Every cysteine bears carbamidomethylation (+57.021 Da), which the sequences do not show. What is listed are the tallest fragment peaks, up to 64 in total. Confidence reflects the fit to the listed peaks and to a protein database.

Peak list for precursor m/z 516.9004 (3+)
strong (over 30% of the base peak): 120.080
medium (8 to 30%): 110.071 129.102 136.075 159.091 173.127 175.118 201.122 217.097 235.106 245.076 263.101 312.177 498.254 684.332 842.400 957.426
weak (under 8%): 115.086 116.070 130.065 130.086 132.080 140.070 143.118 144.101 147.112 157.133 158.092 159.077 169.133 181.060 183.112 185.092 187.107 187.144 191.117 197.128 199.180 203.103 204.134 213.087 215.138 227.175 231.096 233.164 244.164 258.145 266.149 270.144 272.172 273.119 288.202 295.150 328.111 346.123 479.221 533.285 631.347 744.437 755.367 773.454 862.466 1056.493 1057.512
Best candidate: FDETVDSAWWHR
Certainty: 0.99
Mods: none
Elemental formula: C71H93N19O21
Precursor error: +0.0 ppm
Share of listed intensity explained: 70%
Bond coverage: 9 of 11
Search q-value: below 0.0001
Protein: Uncharacterized protein (PHATRDRAFT_43302, B7FRT1)
Organism: Phaeodactylum tricornutum
Neutral mass: 1547.679 Da
Order not fixed by the main ion series: F1-D2, E3-T4
Fragment ions: 175.12: y(1) | 312.18: y(2) | 498.25: y(3) | 684.33: y(4) | 755.37: y(5) | 842.40: y(6) | 957.43: y(7) | 479.22: y(7)²⁺ | 1056.49: y(8) | 263.10: b(2) | 158.09: y(1)-NH3 | 295.15: y(2)-NH3 | 235.11: a(2) | 159.08: int. SA | 173.13: int. TV-CO | 183.11: int. TV-H2O | 201.12: int. TV | 203.10: int. ET-CO | 213.09: int. ET-H2O | 231.10: int. ET | 245.08: int. DE | 328.11: int. DET-H2O | 346.12: int. DET | 110.07: imm. H | 120.08: imm. F | 159.09: imm. W

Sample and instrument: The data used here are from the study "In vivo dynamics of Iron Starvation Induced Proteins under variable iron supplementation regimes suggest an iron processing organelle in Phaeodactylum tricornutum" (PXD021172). The biological material was derived from Phaeodactylum tricornutum. The study follows the in vivo localisation of fluorescently tagged iron starvation induced proteins in the diatom Phaeodactylum tricornutum under different iron sources and iron status. A global proteomic analysis compared iron-deficient cells with iron-deficient cells exposed to the siderophore-analogue gallium-desferrichrome (Ga(III)-DFCH) to identify cellular responses to siderophores. Experimental condition: material: cells. Peptides were produced with trypsin as the protease. Tandem mass spectra were obtained on Q Exactive Plus.